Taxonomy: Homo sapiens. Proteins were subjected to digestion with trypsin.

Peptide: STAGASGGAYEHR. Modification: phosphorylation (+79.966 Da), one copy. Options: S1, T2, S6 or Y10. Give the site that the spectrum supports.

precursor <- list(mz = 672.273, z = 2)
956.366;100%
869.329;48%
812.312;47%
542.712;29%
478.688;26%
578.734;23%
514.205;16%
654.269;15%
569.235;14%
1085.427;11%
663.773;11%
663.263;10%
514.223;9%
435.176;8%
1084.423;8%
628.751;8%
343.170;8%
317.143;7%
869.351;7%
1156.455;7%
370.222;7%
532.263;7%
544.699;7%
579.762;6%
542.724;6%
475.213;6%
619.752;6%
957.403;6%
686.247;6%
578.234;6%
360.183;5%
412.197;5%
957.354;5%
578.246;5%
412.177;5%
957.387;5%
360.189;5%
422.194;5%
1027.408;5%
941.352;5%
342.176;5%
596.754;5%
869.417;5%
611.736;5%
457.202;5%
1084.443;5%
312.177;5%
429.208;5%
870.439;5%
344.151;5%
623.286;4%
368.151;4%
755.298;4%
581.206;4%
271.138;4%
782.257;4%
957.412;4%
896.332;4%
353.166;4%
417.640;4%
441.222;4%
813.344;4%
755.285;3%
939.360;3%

ion(s): y7²⁺ at 435.176, y6 at 812.312 and y7 at 869.329 | fits: Y10 | does not fit: S6. y6 at 812.312, y7 at 869.329 and y8 at 956.366 will fit Y10 but will not fit T2. Y10, not S1, is consistent with y6 at 812.312, y7 at 869.329 and y8 at 956.366. Y10 carries the modification: STAGASGGAY(+79.97)EHR.

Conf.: 99%
Peak assignments:
- y2, 312.177
- y3, 441.222
- y5, 755.285
- y6, 812.312
- y7, 869.329
- y7²⁺, 435.176
- y8, 956.366
- y8²⁺, 478.688
- y9, 1027.408
- y9²⁺, 514.205
- y10, 1084.423
- y10²⁺, 542.712
- y11²⁺, 578.234
- y12²⁺, 628.751
- b4, 317.143
- b6, 475.213
- y11-H2O²⁺, 569.235
- y12-H2O²⁺, 619.752
- b6-H2O, 457.202
- b7-H2O, 514.223
- prec-H3PO4²⁺, 623.286
- prec-H2O²⁺, 663.263